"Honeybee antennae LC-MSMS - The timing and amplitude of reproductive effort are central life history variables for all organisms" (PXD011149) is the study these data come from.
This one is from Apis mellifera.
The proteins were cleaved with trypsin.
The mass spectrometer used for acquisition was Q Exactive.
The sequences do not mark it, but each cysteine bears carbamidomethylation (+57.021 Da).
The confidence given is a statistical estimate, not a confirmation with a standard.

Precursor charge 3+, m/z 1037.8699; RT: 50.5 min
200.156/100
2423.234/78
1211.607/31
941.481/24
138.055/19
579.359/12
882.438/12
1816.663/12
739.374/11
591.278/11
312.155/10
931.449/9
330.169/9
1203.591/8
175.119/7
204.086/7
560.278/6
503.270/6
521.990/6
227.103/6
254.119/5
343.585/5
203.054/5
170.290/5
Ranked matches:
  DTINFVPEPVRPSYTPTQKPVNAGPGAMK 60%
Annotation:
312.16 → b3-H2O
330.17 → b3
503.27 → y5
560.28 → y6
591.28 → b5
941.48 → y10
1211.61 → y23++